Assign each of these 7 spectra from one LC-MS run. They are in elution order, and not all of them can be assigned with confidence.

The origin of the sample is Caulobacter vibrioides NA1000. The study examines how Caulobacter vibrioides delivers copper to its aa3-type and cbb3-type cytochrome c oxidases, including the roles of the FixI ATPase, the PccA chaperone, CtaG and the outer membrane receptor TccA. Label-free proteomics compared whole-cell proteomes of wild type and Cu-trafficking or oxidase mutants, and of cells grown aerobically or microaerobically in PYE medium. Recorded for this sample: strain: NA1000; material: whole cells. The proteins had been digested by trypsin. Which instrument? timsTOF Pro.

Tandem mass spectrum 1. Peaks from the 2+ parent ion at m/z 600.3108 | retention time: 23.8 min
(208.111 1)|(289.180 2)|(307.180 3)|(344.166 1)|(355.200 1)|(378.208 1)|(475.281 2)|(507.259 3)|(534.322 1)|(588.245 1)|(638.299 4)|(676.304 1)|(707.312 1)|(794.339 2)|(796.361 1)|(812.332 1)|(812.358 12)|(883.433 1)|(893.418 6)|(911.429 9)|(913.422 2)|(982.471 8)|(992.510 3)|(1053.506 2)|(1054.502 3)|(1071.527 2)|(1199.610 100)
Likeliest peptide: QPVAEMS(-18.01)SVAAK (doubtful) or QPVAE(-18.01)MSSVAAK (doubtful)
The fragments leave the site open.
Assigned peaks for the leading candidate:
- b2-H2O+, 208.111
- b3-H2O+, 307.180
- b4-H2O+, 378.208
- y5+, 475.281
- b5-H2O+, 507.259
- b6-H2O+, 638.299
- b7-H2O+, 707.312
- b8-H2O+, 794.339
- b8+, 812.358
- a9+, 883.433
- b9-H2O+, 893.418
- b9+, 911.429
- b10+, 982.471
- b11+, 1053.506
- precursor+, 1199.610

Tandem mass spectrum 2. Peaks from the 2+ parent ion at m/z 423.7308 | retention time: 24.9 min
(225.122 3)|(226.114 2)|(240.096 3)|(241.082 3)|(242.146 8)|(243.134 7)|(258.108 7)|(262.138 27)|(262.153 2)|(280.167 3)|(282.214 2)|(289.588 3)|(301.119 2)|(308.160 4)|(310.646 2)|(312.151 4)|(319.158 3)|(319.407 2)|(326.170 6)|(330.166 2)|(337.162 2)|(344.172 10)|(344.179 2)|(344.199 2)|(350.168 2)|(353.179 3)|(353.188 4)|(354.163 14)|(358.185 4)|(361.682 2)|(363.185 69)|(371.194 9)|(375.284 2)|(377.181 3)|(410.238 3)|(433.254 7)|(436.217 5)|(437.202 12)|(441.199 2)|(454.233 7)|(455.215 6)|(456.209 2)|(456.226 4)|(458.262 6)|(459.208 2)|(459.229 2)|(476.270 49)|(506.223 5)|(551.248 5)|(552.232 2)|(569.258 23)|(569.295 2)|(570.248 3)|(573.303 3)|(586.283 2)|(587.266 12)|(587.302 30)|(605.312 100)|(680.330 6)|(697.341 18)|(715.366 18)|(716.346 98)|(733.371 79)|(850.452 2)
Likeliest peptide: IQELTDK (confident)
Chemical formula: C36H63N9O14
Cleavages seen: 5 of 6
Specificity: one end was not made by the enzyme
Residues the ladder does not order: D6-K7
Assigned peaks:
- b2-NH3+, 225.122
- QE-H2O internal, 240.096
- b2+, 242.146
- EL internal, 243.134
- QE internal, 258.108
- y2+, 262.138
- ELT-H2O internal, 326.170
- LTD internal, 330.166
- ELT internal, 344.179
- b3-H2O+, 353.179
- b3-NH3+, 354.163
- y6-H2O++, 358.185
- y3+, 363.185
- b3+, 371.194
- y4-H2O+, 458.262
- ELTD internal, 459.208
- y4+, 476.270
- y5-H2O+, 587.302
- y5+, 605.312
- y6-H2O+, 715.366
- y6-NH3+, 716.346
- y6+, 733.371

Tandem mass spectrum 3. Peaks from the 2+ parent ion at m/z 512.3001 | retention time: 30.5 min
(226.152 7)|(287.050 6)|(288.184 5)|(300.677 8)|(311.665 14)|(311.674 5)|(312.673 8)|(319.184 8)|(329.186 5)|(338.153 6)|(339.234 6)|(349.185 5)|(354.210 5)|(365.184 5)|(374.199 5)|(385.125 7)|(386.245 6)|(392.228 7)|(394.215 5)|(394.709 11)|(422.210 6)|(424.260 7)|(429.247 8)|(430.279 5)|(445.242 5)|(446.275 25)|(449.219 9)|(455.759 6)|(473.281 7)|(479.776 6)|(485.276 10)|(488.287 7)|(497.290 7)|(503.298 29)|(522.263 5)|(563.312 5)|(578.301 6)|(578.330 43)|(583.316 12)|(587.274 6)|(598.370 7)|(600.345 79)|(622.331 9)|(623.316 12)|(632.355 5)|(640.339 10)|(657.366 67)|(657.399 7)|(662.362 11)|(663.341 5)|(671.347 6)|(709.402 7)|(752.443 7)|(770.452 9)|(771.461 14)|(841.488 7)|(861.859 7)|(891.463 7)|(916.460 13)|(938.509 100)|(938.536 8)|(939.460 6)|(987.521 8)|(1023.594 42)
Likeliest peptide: LS(-18.01)ALGPGGLTR (fairly confident)
Chemical formula: C45H78N14O13
Cleavages seen: 7 of 10
Residues the ladder does not order: G8-R11
Assigned peaks:
- a3+, 226.152
- y6++, 300.677
- y7++, 329.186
- b5+, 424.260
- y4-NH3+, 429.247
- y4+, 446.275
- y10++, 455.759
- y5-H2O+, 485.276
- y5+, 503.298
- b7+, 578.330
- y6-NH3+, 583.316
- y6+, 600.345
- y7-NH3+, 640.339
- y7+, 657.366
- y8-H2O+, 752.443
- y8+, 770.452
- y9+, 841.488
- precursor+, 1023.594

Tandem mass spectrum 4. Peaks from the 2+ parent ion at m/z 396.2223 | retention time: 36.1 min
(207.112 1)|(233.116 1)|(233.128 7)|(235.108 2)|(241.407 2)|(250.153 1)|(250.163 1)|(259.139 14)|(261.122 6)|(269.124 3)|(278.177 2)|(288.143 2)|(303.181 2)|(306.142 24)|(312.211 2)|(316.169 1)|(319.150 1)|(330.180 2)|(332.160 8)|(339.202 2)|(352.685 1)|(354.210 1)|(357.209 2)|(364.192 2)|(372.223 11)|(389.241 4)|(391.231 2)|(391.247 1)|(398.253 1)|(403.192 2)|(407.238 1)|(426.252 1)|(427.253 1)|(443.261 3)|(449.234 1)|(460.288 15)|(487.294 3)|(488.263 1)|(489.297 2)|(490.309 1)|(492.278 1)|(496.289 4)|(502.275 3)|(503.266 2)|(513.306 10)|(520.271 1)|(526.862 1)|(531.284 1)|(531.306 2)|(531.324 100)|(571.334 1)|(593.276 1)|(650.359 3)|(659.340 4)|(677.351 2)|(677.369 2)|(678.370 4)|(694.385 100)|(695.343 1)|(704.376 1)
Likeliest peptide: PYAALTR (fairly confident)
Chemical formula: C36H58N10O10
Cleavages seen: 4 of 6
Specificity: one end was not made by the enzyme
Residues the ladder does not order: L5-R7
Assigned peaks:
- YA-CO internal, 207.112
- a2+, 233.128
- YA internal, 235.108
- y2-NH3+, 259.139
- b2+, 261.122
- YAA internal, 306.142
- b3+, 332.160
- y3-NH3+, 372.223
- b4+, 403.192
- y4-NH3+, 443.261
- y4+, 460.288
- y5-H2O+, 513.306
- y5+, 531.324
- y6-NH3+, 677.369
- y6+, 694.385

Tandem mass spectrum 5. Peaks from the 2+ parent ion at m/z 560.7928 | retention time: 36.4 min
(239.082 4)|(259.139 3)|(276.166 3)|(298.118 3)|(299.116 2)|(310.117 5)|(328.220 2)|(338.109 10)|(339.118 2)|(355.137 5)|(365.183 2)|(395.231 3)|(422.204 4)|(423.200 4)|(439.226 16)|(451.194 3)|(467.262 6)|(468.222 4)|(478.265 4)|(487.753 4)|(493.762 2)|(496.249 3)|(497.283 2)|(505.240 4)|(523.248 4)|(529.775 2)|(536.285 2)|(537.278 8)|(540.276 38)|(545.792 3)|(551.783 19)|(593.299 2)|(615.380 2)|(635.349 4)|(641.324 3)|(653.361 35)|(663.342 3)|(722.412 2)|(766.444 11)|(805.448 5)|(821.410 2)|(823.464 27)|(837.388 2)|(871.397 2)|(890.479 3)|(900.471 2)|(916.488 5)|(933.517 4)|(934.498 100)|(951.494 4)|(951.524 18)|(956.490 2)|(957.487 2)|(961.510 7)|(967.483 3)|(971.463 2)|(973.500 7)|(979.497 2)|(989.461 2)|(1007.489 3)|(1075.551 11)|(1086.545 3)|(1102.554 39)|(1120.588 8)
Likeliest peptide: WQ(-17.03)GLLTYTR (tentative)
Assigned peaks:
- y2-NH3+, 259.139
- y2+, 276.166
- b2+, 298.118
- LLT internal, 328.220
- b3-NH3+, 338.109
- b3+, 355.137
- Q(-17.03)GLL internal, 395.231
- y3-NH3+, 422.204
- y3+, 439.226
- b4-NH3+, 451.194
- b4+, 468.222
- y4-NH3+, 523.248
- y4+, 540.276
- precursor-H2O++, 551.783
- y5-H2O+, 635.349
- y5+, 653.361
- y6+, 766.444
- y7-H2O+, 805.448
- y7+, 823.464
- y8-H2O+, 916.488
- y8+, 934.498

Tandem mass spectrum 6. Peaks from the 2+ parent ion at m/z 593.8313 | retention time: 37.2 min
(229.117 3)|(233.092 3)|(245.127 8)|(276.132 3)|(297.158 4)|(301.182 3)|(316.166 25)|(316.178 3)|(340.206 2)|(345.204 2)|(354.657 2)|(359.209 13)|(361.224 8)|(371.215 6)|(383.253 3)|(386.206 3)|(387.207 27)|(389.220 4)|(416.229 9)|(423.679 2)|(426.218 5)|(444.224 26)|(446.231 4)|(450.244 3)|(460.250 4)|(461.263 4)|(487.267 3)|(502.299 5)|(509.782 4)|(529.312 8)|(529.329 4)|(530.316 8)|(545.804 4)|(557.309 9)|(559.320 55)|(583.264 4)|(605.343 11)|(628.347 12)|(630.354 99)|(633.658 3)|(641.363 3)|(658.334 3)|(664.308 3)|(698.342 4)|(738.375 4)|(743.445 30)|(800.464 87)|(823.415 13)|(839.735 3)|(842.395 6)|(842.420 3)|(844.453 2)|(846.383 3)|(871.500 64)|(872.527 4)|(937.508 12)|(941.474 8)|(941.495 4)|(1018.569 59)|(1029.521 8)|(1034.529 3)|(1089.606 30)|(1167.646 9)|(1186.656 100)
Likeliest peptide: PAFAGIAGVVER (confident)
Chemical formula: C54H87N15O15
Cleavages seen: 8 of 11
Residues the ladder does not order: V9-R12
Assigned peaks:
- VE internal, 229.117
- FAG internal, 276.132
- b3+, 316.166
- a4+, 359.209
- y3-NH3+, 386.206
- b4+, 387.207
- FAGI internal, 389.220
- a5+, 416.229
- b5-H2O+, 426.218
- b5+, 444.224
- y4+, 502.299
- a6+, 529.312
- b6+, 557.309
- y5+, 559.320
- b7+, 628.347
- y6+, 630.354
- y7+, 743.445
- y8+, 800.464
- y9+, 871.500
- y10+, 1018.569
- y11+, 1089.606
- precursor+, 1186.656

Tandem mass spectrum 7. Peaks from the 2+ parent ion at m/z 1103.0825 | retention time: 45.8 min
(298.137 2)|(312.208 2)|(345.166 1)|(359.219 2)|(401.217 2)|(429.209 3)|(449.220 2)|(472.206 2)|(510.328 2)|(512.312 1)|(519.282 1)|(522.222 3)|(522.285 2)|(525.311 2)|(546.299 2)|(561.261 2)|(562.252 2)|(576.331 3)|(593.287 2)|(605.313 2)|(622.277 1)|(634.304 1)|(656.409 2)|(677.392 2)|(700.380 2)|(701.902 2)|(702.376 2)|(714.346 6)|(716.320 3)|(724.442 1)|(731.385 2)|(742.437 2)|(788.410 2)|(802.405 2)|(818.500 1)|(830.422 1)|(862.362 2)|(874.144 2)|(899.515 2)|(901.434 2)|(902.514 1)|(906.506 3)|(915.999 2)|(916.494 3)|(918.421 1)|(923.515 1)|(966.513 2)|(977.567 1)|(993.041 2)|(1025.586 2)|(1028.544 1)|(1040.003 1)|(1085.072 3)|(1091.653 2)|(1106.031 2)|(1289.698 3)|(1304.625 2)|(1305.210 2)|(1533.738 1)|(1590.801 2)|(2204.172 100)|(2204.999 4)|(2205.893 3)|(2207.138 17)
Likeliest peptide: YGATPLQAIQ(+0.98)SATLTAAEALGR picked at isotope +1 (tentative)
Assigned peaks:
- b7-NH3+, 714.346
- b7+, 731.385
- b8+, 802.405
- y18++, 906.506